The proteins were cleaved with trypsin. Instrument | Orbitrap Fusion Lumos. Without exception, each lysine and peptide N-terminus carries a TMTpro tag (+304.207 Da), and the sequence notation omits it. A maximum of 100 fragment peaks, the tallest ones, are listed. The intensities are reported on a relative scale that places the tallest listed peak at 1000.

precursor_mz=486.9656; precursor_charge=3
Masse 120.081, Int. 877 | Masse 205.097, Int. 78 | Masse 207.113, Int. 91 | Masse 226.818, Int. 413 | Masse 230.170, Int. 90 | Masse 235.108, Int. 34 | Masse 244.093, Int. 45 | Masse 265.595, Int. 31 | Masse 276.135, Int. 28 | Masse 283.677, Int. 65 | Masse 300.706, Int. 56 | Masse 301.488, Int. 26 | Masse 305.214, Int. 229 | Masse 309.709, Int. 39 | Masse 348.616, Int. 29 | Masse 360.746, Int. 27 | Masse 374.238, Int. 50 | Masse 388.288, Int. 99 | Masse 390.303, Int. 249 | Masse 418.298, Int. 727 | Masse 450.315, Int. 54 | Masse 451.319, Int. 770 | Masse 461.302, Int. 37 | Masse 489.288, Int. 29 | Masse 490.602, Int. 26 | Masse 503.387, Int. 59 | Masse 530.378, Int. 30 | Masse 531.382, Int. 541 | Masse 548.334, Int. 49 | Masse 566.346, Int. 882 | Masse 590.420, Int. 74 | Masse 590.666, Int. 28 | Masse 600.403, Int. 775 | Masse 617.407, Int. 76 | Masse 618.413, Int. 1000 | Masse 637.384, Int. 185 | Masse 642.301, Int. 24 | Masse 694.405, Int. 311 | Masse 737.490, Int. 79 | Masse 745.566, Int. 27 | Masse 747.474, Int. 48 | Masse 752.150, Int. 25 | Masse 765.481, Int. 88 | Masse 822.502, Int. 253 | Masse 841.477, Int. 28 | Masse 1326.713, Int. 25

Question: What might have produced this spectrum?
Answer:
1) ILSFGADK (0.99)

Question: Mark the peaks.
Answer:
* 451.319 = y1 +K
* 566.346 = y2 +D
* 283.677 = y2²⁺
* 637.384 = y3 +A
* 694.405 = y4 +G
* 841.477 = y5 +F
* 418.298 = b1 +I
* 531.382 = b2 +L
* 618.413 = b3 +S
* 765.481 = b4 +F
* 822.502 = b5 +G
* 548.334 = y2-H2O
* 600.403 = b3-H2O
* 747.474 = b4-H2O
* 390.303 = a1
* 503.387 = a2
* 590.420 = a3
* 737.490 = a4
* 205.097 = internal FG
* 207.113 = internal SF-CO
* 235.108 = internal SF
* 244.093 = internal GAD
* 276.135 = internal FGA
* 120.081 = Imm-F
* 305.214 = cleaved tag